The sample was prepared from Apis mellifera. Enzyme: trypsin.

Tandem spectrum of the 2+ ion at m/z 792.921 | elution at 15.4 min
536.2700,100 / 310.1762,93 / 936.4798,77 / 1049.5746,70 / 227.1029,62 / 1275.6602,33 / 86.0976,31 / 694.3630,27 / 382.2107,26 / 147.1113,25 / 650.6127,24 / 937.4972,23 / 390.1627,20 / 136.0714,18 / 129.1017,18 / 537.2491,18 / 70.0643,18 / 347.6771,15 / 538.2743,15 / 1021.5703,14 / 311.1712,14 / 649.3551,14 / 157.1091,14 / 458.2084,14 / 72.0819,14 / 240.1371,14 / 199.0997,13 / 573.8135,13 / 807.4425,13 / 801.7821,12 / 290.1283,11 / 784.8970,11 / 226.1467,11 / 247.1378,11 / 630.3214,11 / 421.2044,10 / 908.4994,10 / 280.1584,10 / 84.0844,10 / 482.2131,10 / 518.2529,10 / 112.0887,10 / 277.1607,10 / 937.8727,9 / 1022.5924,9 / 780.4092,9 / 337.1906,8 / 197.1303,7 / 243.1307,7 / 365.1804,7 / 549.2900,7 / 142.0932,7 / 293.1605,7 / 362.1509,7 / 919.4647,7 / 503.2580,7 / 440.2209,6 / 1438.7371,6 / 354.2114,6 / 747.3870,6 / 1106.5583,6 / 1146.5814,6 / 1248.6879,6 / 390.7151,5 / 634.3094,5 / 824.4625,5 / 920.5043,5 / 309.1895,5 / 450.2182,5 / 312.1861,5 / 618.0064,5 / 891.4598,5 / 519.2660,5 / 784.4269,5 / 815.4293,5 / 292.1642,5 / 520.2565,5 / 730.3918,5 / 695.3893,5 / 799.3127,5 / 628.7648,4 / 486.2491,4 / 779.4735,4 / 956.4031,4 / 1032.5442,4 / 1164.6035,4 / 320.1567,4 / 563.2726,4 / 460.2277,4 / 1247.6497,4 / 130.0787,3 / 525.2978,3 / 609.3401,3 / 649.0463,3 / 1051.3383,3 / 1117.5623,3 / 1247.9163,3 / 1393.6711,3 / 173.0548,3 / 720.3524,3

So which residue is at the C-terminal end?
K, lysine.

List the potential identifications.
RGPAPTNLEIPEYK [very strong, 99%]

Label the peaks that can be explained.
[(70.0643, "immonium P"), (86.0976, "immonium L/I"), (112.0887, "immonium R-NH3"), (129.1017, "y1-H2O"), (147.1113, "y1"), (227.1029, "int PE"), (243.1307, "int LE"), (292.1642, "y2-H2O"), (293.1605, "b3-H2O"), (310.1762, "y2"), (311.1712, "b3"), (347.6771, "b7++"), (365.1804, "b4-NH3"), (382.2107, "b4"), (390.1627, "int PEY"), (421.2044, "y3-H2O"), (460.2277, "b9-NH3++"), (503.2580, "y8++"), (518.2529, "y4-H2O"), (525.2978, "b10++"), (536.2700, "y4"), (563.2726, "b6-NH3"), (573.8135, "b11++"), (649.3551, "y5"), (694.3630, "b7"), (784.4269, "precursor-NH3++"), (807.4425, "b8"), (891.4598, "y7"), (908.4994, "a9"), (919.4647, "b9-NH3"), (936.4798, "b9"), (937.4972, "b9 M+1"), (1021.5703, "a10"), (1032.5442, "b10-NH3"), (1049.5746, "b10"), (1106.5583, "y9"), (1146.5814, "b11"), (1247.6497, "a12"), (1275.6602, "b12"), (1438.7371, "b13")]

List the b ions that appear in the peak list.
b3, b4, b7, b8, b9, b10, b11, b12 and b13.

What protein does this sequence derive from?
Cytochrome b-c1 complex subunit Rieske, mitochondrial (725527, A0A7M7IJU8), residues 205 to 218.